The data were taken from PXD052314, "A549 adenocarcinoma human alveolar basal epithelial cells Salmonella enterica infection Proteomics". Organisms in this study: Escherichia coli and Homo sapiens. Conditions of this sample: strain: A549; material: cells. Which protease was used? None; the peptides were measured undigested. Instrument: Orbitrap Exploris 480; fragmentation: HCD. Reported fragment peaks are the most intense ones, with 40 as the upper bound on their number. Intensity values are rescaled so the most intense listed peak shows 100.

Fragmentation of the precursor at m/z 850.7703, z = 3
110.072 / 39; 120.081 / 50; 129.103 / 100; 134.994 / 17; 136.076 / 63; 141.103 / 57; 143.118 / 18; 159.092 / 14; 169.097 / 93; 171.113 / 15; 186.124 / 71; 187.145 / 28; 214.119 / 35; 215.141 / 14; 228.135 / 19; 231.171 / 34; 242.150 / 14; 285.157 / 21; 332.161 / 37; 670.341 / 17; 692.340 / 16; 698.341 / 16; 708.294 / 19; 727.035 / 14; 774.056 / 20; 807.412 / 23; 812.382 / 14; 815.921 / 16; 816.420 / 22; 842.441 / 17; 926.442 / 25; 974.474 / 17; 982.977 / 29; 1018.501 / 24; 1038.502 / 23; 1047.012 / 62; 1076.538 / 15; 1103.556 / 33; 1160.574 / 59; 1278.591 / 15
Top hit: PAYFNDSQRQATKDAGTIAGLNVL (confidence 0.90)
Error: +0.6 ppm | Matched intensity: 71% | Cleavages seen: 10 of 23 | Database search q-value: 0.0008 | Organism: Homo sapiens | Residues whose order the peaks leave open: P1-A2, F4-D6, S7-A11, T12-T17, V23-L24
Identified fragments: 120.081 immonium F, 136.076 immonium Y, 141.103 a2, 143.118 GL-CO internal, 169.097 b2, 171.113 GL internal, 186.124 NV-CO internal, 187.145 TI-CO internal, 214.119 NV internal, 215.141 TI internal, 228.135 LN internal, 231.171 y2, 242.150 IAG internal, 285.157 GLN internal, 332.161 b3, 708.294 b6, 926.442 b17++, 974.474 b18-NH3++, 982.977 b18++, 1018.501 b19++, 1038.502 b20-NH3++, 1047.012 b20++, 1103.556 b21++, 1160.574 b22++, 1278.591 b11